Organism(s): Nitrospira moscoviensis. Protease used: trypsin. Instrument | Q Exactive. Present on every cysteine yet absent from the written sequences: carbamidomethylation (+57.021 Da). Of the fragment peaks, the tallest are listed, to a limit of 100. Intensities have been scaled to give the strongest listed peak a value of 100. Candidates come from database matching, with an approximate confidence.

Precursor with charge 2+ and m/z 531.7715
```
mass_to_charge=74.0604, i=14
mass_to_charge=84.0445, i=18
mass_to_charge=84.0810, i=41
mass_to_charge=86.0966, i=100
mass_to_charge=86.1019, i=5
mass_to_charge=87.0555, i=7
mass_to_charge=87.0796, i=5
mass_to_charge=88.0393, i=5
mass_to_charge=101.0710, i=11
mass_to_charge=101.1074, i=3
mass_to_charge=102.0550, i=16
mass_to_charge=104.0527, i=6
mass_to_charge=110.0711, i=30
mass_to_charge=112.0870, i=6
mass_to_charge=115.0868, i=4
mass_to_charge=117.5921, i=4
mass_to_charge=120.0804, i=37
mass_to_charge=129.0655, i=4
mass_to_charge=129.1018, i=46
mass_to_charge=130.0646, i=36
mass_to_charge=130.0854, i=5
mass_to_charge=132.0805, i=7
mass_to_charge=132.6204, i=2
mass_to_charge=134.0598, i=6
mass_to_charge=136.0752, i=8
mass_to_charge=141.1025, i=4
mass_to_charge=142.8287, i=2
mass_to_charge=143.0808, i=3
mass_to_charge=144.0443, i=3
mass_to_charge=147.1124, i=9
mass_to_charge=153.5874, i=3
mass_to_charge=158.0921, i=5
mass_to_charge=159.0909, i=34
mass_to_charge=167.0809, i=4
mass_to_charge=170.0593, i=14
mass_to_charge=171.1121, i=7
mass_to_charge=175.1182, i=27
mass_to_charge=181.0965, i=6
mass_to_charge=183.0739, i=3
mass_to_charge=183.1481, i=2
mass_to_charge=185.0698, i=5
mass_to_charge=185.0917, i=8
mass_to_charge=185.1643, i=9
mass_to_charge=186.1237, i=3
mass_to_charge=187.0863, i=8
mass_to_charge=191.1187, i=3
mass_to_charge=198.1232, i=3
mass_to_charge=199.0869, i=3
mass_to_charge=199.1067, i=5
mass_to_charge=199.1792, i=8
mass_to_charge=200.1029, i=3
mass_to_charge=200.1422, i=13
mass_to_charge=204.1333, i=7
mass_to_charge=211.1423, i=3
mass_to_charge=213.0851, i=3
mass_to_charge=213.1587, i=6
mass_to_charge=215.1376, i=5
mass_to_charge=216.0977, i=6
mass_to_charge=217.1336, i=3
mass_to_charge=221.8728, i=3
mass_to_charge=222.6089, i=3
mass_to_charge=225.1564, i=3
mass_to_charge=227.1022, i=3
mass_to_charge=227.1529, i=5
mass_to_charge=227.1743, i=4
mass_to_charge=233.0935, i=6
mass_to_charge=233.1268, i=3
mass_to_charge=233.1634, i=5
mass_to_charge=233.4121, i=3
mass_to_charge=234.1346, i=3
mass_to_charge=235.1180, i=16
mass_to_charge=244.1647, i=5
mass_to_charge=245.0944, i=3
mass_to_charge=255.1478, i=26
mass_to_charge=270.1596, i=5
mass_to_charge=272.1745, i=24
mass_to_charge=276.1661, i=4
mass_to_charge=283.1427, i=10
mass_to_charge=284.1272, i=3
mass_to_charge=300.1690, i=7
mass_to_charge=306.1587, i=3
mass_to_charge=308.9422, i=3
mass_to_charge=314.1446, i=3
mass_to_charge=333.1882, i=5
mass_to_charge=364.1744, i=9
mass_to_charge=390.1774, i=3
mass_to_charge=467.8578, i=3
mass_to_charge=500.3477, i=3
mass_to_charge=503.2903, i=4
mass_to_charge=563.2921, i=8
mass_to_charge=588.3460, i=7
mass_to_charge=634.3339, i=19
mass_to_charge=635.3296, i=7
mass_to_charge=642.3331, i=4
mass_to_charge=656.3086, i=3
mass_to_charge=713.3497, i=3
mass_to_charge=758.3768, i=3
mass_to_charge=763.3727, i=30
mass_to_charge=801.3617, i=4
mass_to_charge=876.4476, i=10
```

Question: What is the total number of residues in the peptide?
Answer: Residue count: 9.

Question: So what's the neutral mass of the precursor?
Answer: The neutral mass is 1061.528 Da, from (m/z − 1.00728) × 2.

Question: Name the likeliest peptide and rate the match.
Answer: {"WLEAGVTMR": "very strong"}

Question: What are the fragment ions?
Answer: 175.1182 (y1); 306.1587 (y2); 563.2921 (y5); 634.3339 (y6); 763.3727 (y7); 876.4476 (y8); 300.1690 (b2); 158.0921 (y1-NH3); 390.1774 (y3-NH3); 272.1745 (a2); 74.0604 (imm T); 84.0445 (imm E-H2O); 86.0966 (imm L/I); 102.0550 (imm E); 104.0527 (imm M); 112.0870 (imm R-NH3); 159.0909 (imm W)

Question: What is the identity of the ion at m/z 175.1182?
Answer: The peak at m/z 175.1182 is the ion y1, which here means the last residue (R), charge 1+.

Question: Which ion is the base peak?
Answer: For m/z 86.0966, the assignment is imm L/I: the immonium ion of leucine or isoleucine.

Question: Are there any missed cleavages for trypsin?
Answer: Missed cleavages: none.

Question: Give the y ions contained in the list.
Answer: y1, y2, y5, y6, y7 and y8.